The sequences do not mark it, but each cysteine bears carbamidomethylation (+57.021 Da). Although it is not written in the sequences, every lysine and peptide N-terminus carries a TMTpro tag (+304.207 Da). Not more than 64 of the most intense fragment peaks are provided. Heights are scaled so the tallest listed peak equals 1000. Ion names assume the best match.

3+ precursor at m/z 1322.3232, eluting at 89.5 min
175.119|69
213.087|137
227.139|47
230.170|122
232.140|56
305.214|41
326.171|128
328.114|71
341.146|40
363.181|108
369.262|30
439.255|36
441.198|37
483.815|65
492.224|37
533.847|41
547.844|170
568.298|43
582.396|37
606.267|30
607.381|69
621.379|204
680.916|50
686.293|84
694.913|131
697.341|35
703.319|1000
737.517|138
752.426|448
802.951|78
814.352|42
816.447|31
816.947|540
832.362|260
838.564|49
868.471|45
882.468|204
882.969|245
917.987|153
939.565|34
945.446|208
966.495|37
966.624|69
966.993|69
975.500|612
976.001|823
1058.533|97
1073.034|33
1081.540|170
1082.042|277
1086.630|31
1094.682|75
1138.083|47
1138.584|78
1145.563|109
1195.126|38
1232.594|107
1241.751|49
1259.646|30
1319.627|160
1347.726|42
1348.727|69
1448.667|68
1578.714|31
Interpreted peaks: [(703.319, "y6"), (976.001, "b11++ iso1"), (975.500, "b11++"), (816.947, "b8++"), (752.426, "b7++"), (1082.042, "b13++ iso1"), (832.362, "y7"), (882.969, "b9++ iso1"), (945.446, "y8"), (882.468, "b9++"), (621.379, "b5++"), (547.844, "b4++"), (1081.540, "b13++"), (1319.627, "y12"), (917.987, "b10++"), (737.517, "b1"), (213.087, "int. DP"), (694.913, "b6++"), (326.171, "int. PDL"), (1145.563, "y10"), (363.181, "y3"), (1232.594, "y11"), (1058.533, "y9"), (686.293, "y6-NH3"), (1138.584, "b14++ iso1"), (1094.682, "b4"), (328.114, "int. DPD"), (966.624, "b3"), (175.119, "y1"), (966.993, "b11-NH3++"), (1448.667, "y13"), (483.815, "b3++"), (232.140, "y2"), (1241.751, "b5"), (838.564, "b2"), (1138.083, "b14++"), (568.298, "int. PDLLE"), (814.352, "y7-H2O"), (305.214, "tag ion"), (341.146, "int. EPN"), (441.198, "int. DPDL"), (492.224, "y4"), (966.495, "b11-H2O++"), (439.255, "int. PDLL"), (697.341, "int. PDLLEE"), (1073.034, "b13-NH3++"), (369.262, "b1++"), (606.267, "y5")]
Leading candidate: KTQQFFDEMADPDLLEESSSLLEPNEMGR
How sure: very strong
PTMs: only the fixed ones; Error: +2.8 ppm; Share of listed intensity explained: 91%; Bond coverage: 26 of 28; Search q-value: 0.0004; Precursor neutral mass: 3963.948 Da; Stretches of unproven order: P12-D13, L15-E16

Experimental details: The study covers Acyrthosiphon pisum and Mus musculus. Recorded for this sample: material: tissue membrane protein fraction (pooled TMT mix of six tissues); tmt channels: kidney, heart, brain, liver, brown adipose tissue, white adipose tissue (2 replicates each), tissue mixture; extract: SDC-ACE enriched de-palmitoylated peptides; method: TMTpro labelling, high pH RP fractionation, Orbitrap Exploris 480, HCD; fraction: high pH fraction 04. Proteins were digested with trypsin. Fragmentation: HCD.